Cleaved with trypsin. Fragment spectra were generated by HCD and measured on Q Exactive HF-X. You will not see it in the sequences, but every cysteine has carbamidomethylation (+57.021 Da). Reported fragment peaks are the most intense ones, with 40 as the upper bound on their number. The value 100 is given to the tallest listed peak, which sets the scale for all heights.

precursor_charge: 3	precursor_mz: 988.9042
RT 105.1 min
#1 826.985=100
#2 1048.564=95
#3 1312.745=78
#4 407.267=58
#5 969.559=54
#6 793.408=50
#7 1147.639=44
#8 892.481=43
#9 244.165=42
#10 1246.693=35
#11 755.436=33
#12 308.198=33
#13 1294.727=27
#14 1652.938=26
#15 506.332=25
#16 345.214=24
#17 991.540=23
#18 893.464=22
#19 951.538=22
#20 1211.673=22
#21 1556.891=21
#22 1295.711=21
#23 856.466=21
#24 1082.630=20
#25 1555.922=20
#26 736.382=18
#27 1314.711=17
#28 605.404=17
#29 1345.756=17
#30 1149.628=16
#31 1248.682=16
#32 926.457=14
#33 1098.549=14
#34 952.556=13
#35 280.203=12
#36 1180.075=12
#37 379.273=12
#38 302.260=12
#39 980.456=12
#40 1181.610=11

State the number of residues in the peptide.
28 residues in total.

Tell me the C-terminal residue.
K = lysine.

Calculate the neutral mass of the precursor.
2963.691 Da, obtained as 3 × (m/z − 1.00728).

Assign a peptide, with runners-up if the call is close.
KEVVEAVTILETPPIVVVGVVGYVETPK
Chance of being right: 0.99

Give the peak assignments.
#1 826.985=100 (y16^2)
#2 1048.564=95 (y10)
#3 1312.745=78 (b12)
#4 407.267=58 (internal-PPIV)
#5 969.559=54 (b9)
#6 793.408=50 (y7)
#7 1147.639=44 (y11)
#8 892.481=43 (y8)
#9 244.165=42 (y2)
#10 1246.693=35 (y12)
#11 755.436=33 (b7)
#12 308.198=33 (internal-PPI)
#13 1294.727=27 (b12-18)
#14 1652.938=26 (y16)
#15 506.332=25 (internal-PPIVV)
#16 345.214=24 (y3)
#17 991.540=23 (y9)
#18 893.464=22 (unknown)
#19 951.538=22 (b9-18)
#20 1211.673=22 (b11)
#21 1556.891=21 (unknown)
#22 1295.711=21 (b12-17)
#23 856.466=21 (b8)
#24 1082.630=20 (b10)
#25 1555.922=20 (y15)
#26 736.382=18 (y6)
#27 1314.711=17 (unknown)
#28 605.404=17 (internal-PPIVVV)
#29 1345.756=17 (y13)
#30 1149.628=16 (unknown)
#31 1248.682=16 (unknown)
#32 926.457=14 (unknown)
#33 1098.549=14 (unknown)
#34 952.556=13 (unknown)
#35 280.203=12 (unknown)
#36 1180.075=12 (unknown)
#37 379.273=12 (unknown)
#38 302.260=12 (unknown)
#39 980.456=12 (unknown)
#40 1181.610=11 (unknown)

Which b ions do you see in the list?
b7, b8, b9, b10, b11 and b12.

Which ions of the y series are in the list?
y2, y3, y6, y7, y8, y9, y10, y11, y12, y13, y15 and y16.

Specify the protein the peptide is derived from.
Ribosomal protein L3 (Esi_0110_0046, D7FHR5), residues 103 to 130.

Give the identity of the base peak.
m/z 826.985 = y16^2; the last 16 residues (PPIVVVGVVGYVETPK), charge 2+.